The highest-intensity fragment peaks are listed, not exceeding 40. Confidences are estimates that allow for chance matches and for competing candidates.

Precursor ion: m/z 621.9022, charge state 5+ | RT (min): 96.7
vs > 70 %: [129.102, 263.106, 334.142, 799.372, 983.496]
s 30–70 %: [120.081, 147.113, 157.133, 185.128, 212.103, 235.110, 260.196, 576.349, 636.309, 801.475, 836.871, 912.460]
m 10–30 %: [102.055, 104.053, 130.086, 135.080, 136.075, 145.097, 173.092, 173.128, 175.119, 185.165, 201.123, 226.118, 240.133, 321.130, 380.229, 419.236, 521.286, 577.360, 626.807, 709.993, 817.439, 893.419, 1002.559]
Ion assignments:
immonium E	102.06
immonium M	104.05
immonium F	120.08
y1-H2O+	129.10
y1-NH3+	130.09
y1+	147.11
y2+	260.20
b4+	380.23
b6+	576.35
y18+++	709.99
y14++	836.87
y15++	893.42
Candidate sequences: {"KPGPPVLSSDPNMLSNEEAGHHFEQM[+15.9949]LK": "85%"}
Modifications: oxidation on M26 | Formula: C134H209N37O44S2 | Monoisotopic mass: 3104.4696 Da | Precursor error: +1.6 ppm | From protein: Nuclear pore complex protein Nup155 (NUP155, O75694) | Protein positions: 998-1025 | Species: Homo sapiens | Observed mass: 3104.475 Da

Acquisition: The sample under study is from Homo sapiens. Conditions of this sample: strain: primary erythroid progenitor (CFU-E) cells; material: whole cell lysate; clinical group: healthy donor; treatment: unstimulated, growth factor deprived; method: label-free LC-MS/MS, Q Exactive. Proteins were proteolysed with trypsin. The experiment used HCD for fragmentation.